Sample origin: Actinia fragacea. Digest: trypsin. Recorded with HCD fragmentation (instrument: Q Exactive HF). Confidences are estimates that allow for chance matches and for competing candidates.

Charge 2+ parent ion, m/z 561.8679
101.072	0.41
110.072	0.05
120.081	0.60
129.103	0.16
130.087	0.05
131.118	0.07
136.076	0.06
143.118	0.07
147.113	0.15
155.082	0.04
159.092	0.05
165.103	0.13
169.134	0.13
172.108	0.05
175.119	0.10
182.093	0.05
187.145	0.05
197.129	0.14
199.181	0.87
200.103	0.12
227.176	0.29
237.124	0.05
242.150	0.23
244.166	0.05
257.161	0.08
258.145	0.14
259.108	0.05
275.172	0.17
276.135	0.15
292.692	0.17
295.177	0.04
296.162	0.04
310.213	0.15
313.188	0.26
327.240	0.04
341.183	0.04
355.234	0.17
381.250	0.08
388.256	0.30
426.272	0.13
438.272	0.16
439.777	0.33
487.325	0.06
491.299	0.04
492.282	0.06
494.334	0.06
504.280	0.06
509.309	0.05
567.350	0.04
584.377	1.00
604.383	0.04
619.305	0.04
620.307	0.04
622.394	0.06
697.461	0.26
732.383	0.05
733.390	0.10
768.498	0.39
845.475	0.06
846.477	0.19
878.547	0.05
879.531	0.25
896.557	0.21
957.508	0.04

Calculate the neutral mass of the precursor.
First m/z − 1.00728, then × 2: 1121.721 Da.

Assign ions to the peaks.
147.113: y1 +K | 275.172: y2 +Q | 388.256: y3 +L | 487.325: y4 +V | 584.377: y5 +P | 292.692: y5^2 | 697.461: y6 +L | 768.498: y7 +A | 896.557: y8 +Q | 227.176: b2 +LL | 355.234: b3 +Q | 426.272: b4 +A | 129.103: y1-18 | 130.087: y1-17 | 257.161: y2-18 | 258.145: y2-17 | 567.350: y5-17 | 879.531: y8-17 | 199.181: a2 | 327.240: a3 | 169.134: int. PV-28 | 172.108: int. QA-28 | 197.129: int. PV | 200.103: int. QA | 242.150: int. LQ | 310.213: int. LPV | 313.188: int. LQA | 381.250: int. ALPV | 438.272: int. PVLQ | 101.072: immonium Q

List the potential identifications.
1. LLQALPVLQK (confidence 99%)